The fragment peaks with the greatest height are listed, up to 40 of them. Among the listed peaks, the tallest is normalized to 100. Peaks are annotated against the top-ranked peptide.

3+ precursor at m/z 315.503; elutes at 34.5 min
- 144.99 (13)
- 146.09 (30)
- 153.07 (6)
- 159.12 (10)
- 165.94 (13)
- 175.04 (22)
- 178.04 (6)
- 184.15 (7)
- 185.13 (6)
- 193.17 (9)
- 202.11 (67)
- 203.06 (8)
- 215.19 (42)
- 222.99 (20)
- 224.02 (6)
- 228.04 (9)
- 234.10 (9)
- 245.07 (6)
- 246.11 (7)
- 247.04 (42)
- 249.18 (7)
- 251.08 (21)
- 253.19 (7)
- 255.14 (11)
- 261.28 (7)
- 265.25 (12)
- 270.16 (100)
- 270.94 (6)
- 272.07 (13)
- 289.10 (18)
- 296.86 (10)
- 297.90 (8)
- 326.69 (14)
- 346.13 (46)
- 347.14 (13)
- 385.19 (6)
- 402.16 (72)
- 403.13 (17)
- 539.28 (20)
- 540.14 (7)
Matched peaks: y1 (175.04), y2 (289.10), y2++ (144.99), y3 (402.16), y4 (539.28), y4++ (270.16), y5++ (326.69), y3-NH3 (385.19), b4++ or y2-NH3 (272.07), y3 iso1 (403.13), y4 iso1 (540.14)
Top hit: EYLHLNR (0.99)
Elemental formula: C42H65N13O12 | Cleavages seen: 5 of 6 | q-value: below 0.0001 | Protein: V-type ATP synthase beta chain (atpB, D6GT64) | Neutral mass: 943.487 Da

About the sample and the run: This one is from Filifactor alocis. Conditions of this sample: material: cells; medium: fastidious anaerobe agar; time: 3 days; extract: tryptic digest (PreOmics iST). Proteolysis: trypsin. Instrument = Orbitrap Fusion; fragmentation = HCD. Fragments were measured at unit resolution, so match them within 0.5 m/z.